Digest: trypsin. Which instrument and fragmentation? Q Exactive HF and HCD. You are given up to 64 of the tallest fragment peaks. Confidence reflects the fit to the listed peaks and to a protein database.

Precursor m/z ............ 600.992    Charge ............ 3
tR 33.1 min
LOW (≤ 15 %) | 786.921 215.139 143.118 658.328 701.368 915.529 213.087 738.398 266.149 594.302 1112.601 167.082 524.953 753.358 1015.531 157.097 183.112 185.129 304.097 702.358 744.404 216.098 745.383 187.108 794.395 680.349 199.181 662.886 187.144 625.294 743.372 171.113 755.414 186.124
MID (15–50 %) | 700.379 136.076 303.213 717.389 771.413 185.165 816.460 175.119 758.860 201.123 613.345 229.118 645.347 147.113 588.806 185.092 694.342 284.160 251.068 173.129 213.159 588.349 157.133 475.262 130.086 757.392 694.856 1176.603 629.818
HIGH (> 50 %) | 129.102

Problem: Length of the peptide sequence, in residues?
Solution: 17 residues.

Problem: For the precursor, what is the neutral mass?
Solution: That works out to 1799.954 Da: (m/z − 1.00728) × 3.

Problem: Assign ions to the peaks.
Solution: y1 175.119; y2 303.213; y4 475.262; y5 588.349; y6 717.389; y7 816.460; y8 915.529; y11 1176.603; y11 2+ 588.806; y12 2+ 645.347; y14 2+ 738.398; y15 2+ 786.921; y15 3+ 524.953; b2 229.118; y11-CH4SO 1112.601; y12-CH4SO 2+ 613.345; a2 201.123; internal PSV-H2O 266.149; internal PSV 284.160

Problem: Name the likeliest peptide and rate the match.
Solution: {"IDPSVIGGM[+15.9949]VVEIGDKR": "near certain, 99%"}